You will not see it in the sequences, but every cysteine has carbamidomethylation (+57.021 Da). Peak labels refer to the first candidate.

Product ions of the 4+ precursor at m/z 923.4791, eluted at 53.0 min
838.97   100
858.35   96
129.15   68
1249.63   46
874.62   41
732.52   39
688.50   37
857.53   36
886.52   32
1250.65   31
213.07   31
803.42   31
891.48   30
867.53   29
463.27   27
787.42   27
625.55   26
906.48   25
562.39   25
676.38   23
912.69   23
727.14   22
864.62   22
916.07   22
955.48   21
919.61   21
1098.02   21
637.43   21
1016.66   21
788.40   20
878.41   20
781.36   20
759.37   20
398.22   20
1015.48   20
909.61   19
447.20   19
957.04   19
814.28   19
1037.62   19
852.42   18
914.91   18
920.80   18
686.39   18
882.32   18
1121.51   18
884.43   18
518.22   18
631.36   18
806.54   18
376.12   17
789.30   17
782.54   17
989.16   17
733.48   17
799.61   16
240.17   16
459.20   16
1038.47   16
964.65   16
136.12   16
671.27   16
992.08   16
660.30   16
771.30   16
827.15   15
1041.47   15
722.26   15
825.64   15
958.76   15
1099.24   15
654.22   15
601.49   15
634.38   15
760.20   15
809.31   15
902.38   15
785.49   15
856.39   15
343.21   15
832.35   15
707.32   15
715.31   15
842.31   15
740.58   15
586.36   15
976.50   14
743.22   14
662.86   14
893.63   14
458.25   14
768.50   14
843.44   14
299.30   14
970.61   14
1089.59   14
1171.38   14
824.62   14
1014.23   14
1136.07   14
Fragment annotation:
- 129.15: y1-H2O
- 136.12: imm. Y
- 343.21: b3
- 376.12: y3
- 458.25: b4
- 463.27: y4
- 562.39: y5
- 625.55: y12²⁺
- 688.50: b6
- 732.52: y7
- 733.48: y7 13C
- 785.49: y8-H2O
- 787.42: b7
- 803.42: y8
- 857.53: y9-NH3
- 864.62: b15²⁺
- 874.62: y9
- 886.52: b8
- 964.65: b17²⁺
- 1014.23: b18²⁺
- 1015.48: b9
- 1037.62: y10
- 1171.38: b21²⁺
- 1249.63: y12
- 1250.65: y12 13C
Interpretation: KTLDTEVVEKPTKEETVVENATPDYAAGLVSTQK, probability 99%
PTMs: none; Formula: C160H264N40O59; Matched intensity: 31%; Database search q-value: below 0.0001; Observed mass: 3689.887 Da

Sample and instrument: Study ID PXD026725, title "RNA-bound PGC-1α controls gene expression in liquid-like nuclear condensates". Derived from Mus musculus. The proteins had been digested by trypsin. Fragment masses are of low resolution, good to about 0.5 m/z.